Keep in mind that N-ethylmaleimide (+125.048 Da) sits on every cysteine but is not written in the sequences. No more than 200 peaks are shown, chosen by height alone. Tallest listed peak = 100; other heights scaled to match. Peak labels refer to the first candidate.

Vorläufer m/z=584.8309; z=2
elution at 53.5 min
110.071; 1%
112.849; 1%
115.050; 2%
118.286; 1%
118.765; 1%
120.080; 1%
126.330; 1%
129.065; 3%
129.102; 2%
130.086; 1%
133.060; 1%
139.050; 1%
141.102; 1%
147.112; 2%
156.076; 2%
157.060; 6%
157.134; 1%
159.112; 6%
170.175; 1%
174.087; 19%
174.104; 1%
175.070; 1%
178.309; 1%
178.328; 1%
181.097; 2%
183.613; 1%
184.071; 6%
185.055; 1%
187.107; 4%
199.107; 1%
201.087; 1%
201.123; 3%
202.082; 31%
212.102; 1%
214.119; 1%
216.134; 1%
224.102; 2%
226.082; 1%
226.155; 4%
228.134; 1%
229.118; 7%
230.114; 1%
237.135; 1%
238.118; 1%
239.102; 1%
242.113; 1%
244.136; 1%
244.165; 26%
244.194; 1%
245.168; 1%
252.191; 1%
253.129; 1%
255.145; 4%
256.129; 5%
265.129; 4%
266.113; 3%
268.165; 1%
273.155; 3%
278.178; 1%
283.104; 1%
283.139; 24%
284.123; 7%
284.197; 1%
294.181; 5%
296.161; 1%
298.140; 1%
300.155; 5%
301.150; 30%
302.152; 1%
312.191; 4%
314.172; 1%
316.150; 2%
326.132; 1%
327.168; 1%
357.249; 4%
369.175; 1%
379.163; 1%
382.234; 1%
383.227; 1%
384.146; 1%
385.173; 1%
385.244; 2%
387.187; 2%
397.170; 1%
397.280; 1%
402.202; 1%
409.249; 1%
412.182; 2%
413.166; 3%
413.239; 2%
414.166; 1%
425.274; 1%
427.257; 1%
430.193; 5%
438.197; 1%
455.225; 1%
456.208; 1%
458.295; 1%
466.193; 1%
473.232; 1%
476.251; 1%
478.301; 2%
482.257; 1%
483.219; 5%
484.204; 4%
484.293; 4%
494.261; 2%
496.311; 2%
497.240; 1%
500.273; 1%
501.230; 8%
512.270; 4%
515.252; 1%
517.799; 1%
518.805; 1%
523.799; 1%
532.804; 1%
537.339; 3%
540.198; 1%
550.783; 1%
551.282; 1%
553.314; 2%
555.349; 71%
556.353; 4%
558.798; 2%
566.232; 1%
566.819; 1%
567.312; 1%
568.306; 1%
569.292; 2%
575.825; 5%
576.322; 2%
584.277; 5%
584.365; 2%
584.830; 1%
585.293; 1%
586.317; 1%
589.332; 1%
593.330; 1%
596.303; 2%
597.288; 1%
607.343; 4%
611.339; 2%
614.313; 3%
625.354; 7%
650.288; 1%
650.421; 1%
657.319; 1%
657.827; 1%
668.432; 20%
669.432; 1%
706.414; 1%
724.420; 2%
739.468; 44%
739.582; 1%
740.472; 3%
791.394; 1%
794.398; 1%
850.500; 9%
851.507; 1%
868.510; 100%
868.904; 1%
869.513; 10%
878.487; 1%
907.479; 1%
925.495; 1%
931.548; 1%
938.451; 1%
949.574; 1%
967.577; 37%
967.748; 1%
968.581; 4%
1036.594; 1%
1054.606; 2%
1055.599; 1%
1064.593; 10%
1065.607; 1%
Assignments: 147.11 y(1) | 244.17 y(2) | 357.25 y(3) | 458.30 y(4) | 555.35 y(5) | 278.18 y(5)²⁺ | 668.43 y(6) | 739.47 y(7) | 868.51 y(8) | 967.58 y(9) | 484.29 y(9)²⁺ | 1054.61 y(10) | 202.08 b(2) | 301.15 b(3) | 430.19 b(4) | 501.23 b(5) | 614.31 b(6) | 925.50 b(9) | 129.10 y(1)-H2O | 130.09 y(1)-NH3 | 226.16 y(2)-H2O | 537.34 y(5)-H2O | 650.42 y(6)-H2O | 850.50 y(8)-H2O | 949.57 y(9)-H2O | 1036.59 y(10)-H2O | 518.81 y(10)-H2O²⁺ | 184.07 b(2)-H2O | 185.06 b(2)-NH3 | 283.14 b(3)-H2O | 284.12 b(3)-NH3 | 412.18 b(4)-H2O | 413.17 b(4)-NH3 | 483.22 b(5)-H2O | 484.20 b(5)-NH3 | 596.30 b(6)-H2O | 597.29 b(6)-NH3 | 794.40 b(8)-H2O | 907.48 b(9)-H2O | 174.09 a(2) | 273.16 a(3) | 473.23 a(5) | 586.32 a(6) | 575.83 p-H2O²⁺ | 584.83 p²⁺ | 159.11 internal-SV-CO | 181.10 internal-PT-H2O | 187.11 internal-SV | 199.11 internal-PT | 201.09 internal-EA | 201.12 internal-VE-CO | 229.12 internal-VE | 294.18 internal-IPT-H2O | 296.16 internal-EAI-H2O | 298.14 internal-SVE-H2O | 300.16 internal-VEA | 312.19 internal-IPT | 314.17 internal-EAI | 316.15 internal-SVE | 383.23 internal-AIPT | 387.19 internal-SVEA | 413.24 internal-VEAI | 425.27 internal-IPTL | 245.17 y(2) iso1 | 302.15 b(3) iso1 | 414.17 b(4)-NH3 iso1 | 556.35 y(5) iso1 | 576.32 p-H2O²⁺ iso1 | 669.43 y(6) iso1 | 740.47 y(7) iso1 | 851.51 y(8)-H2O iso1 | 869.51 y(8) iso1 | 968.58 y(9) iso1
Peptide matches: {"NSVEAIPTLPK": 0.99}
Elemental formula: C52H89N13O17 | Monoisotopic mass: 1167.6499 Da | Precursor mass error: -2.3 ppm | Bond coverage: 10 of 10 | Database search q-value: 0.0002 | Precursor neutral mass: 1167.647 Da | Stretches of unproven order: none

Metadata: The study's record names Yarrowia lipolytica and Rhodotorula toruloides. Recorded for this sample: strain: IFO0880; material: cells; method: label-free data-dependent acquisition, Orbitrap Fusion Lumos. Digestion enzyme: trypsin. Note that fragmentation was by HCD.